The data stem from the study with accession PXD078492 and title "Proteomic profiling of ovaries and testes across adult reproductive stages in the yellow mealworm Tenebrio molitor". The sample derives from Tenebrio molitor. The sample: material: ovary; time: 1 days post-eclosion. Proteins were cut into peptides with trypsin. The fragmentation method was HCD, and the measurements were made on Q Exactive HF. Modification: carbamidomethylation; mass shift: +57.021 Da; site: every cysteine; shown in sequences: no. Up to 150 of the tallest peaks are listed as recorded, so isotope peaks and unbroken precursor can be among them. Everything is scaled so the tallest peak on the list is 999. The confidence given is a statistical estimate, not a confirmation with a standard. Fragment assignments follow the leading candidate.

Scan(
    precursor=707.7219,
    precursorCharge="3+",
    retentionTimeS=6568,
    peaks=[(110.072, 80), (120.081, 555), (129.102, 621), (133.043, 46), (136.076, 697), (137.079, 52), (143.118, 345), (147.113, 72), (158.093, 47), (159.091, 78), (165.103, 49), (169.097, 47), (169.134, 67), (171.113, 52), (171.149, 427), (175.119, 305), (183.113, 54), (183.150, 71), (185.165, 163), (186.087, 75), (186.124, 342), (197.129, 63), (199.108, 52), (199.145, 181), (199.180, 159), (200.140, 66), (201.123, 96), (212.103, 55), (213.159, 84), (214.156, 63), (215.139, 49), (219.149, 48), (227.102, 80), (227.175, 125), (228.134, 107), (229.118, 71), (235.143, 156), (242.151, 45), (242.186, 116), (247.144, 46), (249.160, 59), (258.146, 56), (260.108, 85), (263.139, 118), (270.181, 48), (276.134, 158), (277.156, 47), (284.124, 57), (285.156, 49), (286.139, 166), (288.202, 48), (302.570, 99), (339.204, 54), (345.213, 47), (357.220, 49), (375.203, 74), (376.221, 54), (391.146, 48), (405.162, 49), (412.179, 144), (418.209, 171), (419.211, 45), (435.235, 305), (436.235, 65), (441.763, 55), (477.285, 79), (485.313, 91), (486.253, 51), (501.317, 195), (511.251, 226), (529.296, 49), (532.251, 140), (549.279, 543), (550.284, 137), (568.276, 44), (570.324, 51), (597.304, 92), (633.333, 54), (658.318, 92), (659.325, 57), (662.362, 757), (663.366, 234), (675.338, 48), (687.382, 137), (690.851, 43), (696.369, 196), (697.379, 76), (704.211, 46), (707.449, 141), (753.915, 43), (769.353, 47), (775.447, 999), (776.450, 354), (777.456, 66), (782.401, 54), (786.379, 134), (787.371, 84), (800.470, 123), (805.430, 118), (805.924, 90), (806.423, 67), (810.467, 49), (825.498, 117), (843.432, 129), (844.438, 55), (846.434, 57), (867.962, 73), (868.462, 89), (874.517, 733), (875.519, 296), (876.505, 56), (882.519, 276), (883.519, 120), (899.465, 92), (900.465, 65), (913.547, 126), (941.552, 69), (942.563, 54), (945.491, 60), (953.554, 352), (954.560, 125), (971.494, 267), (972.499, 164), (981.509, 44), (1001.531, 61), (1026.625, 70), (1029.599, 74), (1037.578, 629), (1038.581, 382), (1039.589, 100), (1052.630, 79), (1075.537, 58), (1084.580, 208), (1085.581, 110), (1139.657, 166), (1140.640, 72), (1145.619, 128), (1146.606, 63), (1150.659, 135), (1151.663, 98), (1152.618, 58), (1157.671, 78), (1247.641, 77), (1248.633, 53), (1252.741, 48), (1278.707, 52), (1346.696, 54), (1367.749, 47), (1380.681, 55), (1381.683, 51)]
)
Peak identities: 175.119 = y(1), 435.235 = y(3), 549.279 = y(4), 662.362 = y(5), 775.447 = y(6), 874.517 = y(7), 1037.578 = y(8), 1150.659 = y(9), 186.124 = b(2), 597.304 = b(6), 696.369 = b(7), 843.432 = b(8), 971.494 = b(9), 486.253 = b(9) 2+, 1084.580 = b(10), 1247.641 = b(11), 158.093 = y(1)-NH3, 418.209 = y(3)-NH3, 532.251 = y(4)-NH3, 169.097 = b(2)-NH3, 185.165 = internal VI-CO, 186.087 = internal GQ, 199.108 = internal PE-CO, 199.180 = internal II-CO, 200.140 = internal QV-CO, 212.103 = internal NP, 213.159 = internal VI, 214.156 = internal QI-CO, 219.149 = internal VF-CO, 227.102 = internal PE, 227.175 = internal II, 228.134 = internal QV, 235.143 = internal YV-CO, 242.151 = internal QI, 247.144 = internal VF, 249.160 = internal IY-CO, 263.139 = internal YV, 276.134 = internal FQ, 277.156 = internal IY, 284.124 = internal PEG, 285.156 = internal GQV, 375.203 = internal QVF, 376.221 = internal IYV, 511.251 = internal PEGQV, 658.318 = internal PEGQVF, 120.081 = immonium F, 136.076 = immonium Y, 137.079 = immonium Y iso1, 419.211 = y(3)-NH3 iso1, 436.235 = y(3) iso1, 550.284 = y(4) iso1, 659.325 = internal PEGQVF iso1, 663.366 = y(5) iso1, 776.450 = y(6) iso1, 777.456 = y(6) iso2, 844.438 = b(8) iso1, 875.519 = y(7) iso1, 972.499 = b(9) iso1, 1038.581 = y(8) iso1, 1039.589 = y(8) iso2, 1085.581 = b(10) iso1, 1151.663 = y(9) iso1
Top candidate: GKPEGQVFQIYVIINPYR (very strong, 99%)
Mods: none | Monoisotopic mass: 2120.1419 Da | Share of listed intensity explained: 59% | Source protein: Uncharacterized protein (GEV33_011200, A0A8J6HC23) | Residues: 1344-1361 | Measured neutral mass: 2120.144 Da | Order not shown by the fragments: G1-K2, P3-Q6, P16-Y17